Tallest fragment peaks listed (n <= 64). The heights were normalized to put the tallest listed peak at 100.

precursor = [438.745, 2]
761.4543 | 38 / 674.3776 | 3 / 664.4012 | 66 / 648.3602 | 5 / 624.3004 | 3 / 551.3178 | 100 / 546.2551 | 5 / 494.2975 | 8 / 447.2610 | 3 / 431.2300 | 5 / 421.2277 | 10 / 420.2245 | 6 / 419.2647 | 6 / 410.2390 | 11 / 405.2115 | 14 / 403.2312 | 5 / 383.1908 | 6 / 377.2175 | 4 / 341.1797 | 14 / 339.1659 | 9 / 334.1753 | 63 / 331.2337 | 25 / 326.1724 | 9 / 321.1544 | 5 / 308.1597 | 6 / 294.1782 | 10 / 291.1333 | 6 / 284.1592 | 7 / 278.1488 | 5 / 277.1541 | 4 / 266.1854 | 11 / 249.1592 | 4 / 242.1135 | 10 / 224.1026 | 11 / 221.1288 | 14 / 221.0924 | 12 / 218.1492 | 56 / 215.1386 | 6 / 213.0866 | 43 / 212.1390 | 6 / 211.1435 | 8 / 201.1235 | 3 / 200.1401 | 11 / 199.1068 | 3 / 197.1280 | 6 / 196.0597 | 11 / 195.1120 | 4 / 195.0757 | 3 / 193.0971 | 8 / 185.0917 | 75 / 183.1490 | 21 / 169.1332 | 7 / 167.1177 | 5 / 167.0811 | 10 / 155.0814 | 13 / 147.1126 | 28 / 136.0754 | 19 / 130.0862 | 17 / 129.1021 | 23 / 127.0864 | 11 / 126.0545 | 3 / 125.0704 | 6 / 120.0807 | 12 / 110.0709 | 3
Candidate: DPLGYIAK (confident, 99%)
Modified residues: none
Calculated mass: 875.4753 Da
Intensity explained: 72%
Residues the ladder does not order: none
Interpreted peaks:
- y1, 147.1126
- y2, 218.1492
- y3, 331.2337
- y4, 494.2975
- y5, 551.3178
- y6, 664.4012
- y7, 761.4543
- b2, 213.0866
- b3, 326.1724
- b4, 383.1908
- b5, 546.2551
- y1-H2O, 129.1021
- y1-NH3, 130.0862
- y2-H2O, 200.1401
- y2-NH3, 201.1235
- b2-H2O, 195.0757
- b3-H2O, 308.1597
- a2, 185.0917
- internal-PL-CO, 183.1490
- internal-GY-CO, 193.0971
- internal-PL, 211.1435
- internal-GY, 221.0924
- internal-YI-CO, 249.1592
- internal-YI, 277.1541
- internal-LGY, 334.1753
- internal-GYIA, 405.2115
- internal-PLGY, 431.2300
- internal-LGYI, 447.2610
- imm(Y), 136.0754

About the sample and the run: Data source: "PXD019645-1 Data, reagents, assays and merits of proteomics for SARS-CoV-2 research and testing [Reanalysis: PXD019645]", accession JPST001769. The protease here was trypsin. Instrument of acquisition: Orbitrap Fusion Lumos.